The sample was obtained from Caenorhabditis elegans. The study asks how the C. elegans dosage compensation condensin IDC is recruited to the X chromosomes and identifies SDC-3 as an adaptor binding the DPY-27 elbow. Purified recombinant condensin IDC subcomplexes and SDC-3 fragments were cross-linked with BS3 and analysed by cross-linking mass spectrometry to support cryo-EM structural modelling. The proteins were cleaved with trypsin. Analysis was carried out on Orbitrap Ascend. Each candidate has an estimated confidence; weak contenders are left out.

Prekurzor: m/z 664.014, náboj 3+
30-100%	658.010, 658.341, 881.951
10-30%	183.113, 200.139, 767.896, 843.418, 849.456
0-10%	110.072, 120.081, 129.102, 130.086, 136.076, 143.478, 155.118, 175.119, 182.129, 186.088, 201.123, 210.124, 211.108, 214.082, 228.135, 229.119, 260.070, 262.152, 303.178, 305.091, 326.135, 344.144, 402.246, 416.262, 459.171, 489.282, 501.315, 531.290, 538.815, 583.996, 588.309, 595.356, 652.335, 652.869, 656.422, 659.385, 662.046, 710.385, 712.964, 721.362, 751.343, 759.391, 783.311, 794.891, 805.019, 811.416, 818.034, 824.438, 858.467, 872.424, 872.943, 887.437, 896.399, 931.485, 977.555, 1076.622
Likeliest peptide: QVDLDDDIVKW[Trp->Kynurenin]KDIQR
Posterior probability: 90%
Calculated monoisotopic mass: 1989.0167 Da; Explained intensity: 73%; Backbone bonds with an ion: 15 of 15; Source protein: Condensin complex subunit 1 (dpy-28, Q9U2M1); Order not shown by the fragments: none
Annotation:
175.119: y1 +R
303.178: y2 +Q
416.262: y3 +I
531.290: y4 +D
659.385: y5 +K
849.456: y6 +W[Trp->Kynurenin]
977.555: y7 +K
489.282: y7^2
1076.622: y8 +V
538.815: y8^2
595.356: y9^2 +I
652.869: y10^2 +D
710.385: y11^2 +D
767.896: y12^2 +D
824.438: y13^2 +L
881.951: y14^2 +D
588.309: y14^3
931.485: y15^2 +V
228.135: b2 +QV
759.391: y12-NH3^2
872.943: y14-H2O^2
210.124: b2-H2O
211.108: b2-NH3
326.135: b3-NH3
783.311: b7-H2O
896.399: b8-H2O
200.139: a2
658.010: parent-H2O^3
658.341: parent-NH3^3
201.123: internal DL-CO
229.119: internal DL
344.144: internal DLD
459.171: internal DLDD